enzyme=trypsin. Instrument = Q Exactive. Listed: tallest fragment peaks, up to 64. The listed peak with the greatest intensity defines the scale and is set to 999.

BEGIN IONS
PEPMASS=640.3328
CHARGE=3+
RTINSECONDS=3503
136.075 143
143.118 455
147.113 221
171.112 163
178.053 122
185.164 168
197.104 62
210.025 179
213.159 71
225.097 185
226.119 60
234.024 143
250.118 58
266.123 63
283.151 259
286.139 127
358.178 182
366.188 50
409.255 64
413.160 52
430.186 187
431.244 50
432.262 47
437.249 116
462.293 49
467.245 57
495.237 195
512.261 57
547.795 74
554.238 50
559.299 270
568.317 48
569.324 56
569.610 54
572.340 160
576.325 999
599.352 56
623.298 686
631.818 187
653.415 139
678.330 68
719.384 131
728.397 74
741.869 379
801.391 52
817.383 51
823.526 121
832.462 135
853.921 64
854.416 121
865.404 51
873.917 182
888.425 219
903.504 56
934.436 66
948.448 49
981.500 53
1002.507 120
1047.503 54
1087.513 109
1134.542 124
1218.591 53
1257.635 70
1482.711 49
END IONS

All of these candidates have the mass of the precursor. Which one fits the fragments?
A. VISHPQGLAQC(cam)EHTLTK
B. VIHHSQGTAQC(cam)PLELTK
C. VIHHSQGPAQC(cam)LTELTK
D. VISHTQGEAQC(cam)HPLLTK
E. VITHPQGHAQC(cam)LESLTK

VISHPQGLAQC(cam)EHTLTK, choice A. b and y ions with a match: 15 for A, 3 for B, 3 for C, 6 for D and 3 for E.

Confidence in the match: 99%
Fragment matches:
147.113 y1
185.164 a2
213.159 b2
409.255 a4
437.249 b4
462.293 y4
569.610 y15^3
599.352 y5
719.384 b7
728.397 y6
741.869 y13^2
801.391 y14-H2O^2
832.462 b8
853.921 y15^2
854.416 y15^2 M+1
888.425 y7
903.504 b9
1087.513 y9
1257.635 y11
1482.711 y13